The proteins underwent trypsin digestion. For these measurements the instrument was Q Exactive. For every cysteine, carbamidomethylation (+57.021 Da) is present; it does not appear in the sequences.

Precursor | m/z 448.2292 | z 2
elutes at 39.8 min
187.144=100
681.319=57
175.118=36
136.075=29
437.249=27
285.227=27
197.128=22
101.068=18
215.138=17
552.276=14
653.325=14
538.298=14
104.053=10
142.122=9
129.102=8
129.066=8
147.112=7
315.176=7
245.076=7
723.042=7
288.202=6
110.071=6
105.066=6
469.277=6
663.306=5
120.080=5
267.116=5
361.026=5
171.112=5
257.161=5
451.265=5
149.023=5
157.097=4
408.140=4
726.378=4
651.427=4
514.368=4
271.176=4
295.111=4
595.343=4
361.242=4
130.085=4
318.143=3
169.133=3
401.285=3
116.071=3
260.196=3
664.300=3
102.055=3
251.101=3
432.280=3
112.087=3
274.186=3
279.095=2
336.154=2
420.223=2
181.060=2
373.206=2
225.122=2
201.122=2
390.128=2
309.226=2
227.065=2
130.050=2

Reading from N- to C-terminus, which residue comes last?
R, arginine.

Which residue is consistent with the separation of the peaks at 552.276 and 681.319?
Observed 129.043, residue mass 129.043, matched to glutamate (E).

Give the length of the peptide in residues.
Residue count: 7.

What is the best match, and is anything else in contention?
1) TIEDYVR | 0.99

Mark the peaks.
- 102.055: immonium E
- 112.087: immonium R-17
- 136.075: immonium Y
- 175.118: y1
- 187.144: a2
- 197.128: b2-18
- 215.138: b2
- 227.065: internal-ED-18
- 245.076: internal-ED
- 251.101: internal-DY-28
- 257.161: y2-17
- 274.186: y2
- 279.095: internal-DY
- 390.128: internal-EDY-18
- 408.140: internal-EDY
- 420.223: y3-17
- 437.249: y3
- 552.276: y4
- 663.306: y5-18
- 681.319: y5
Likely interfering peptide: AVMYATLK, 2+, precursor 448.75. Ions: y1 147.112, b2 171.112, y2 260.196, y3 361.242, y4 432.280, y5 595.343, y6 726.378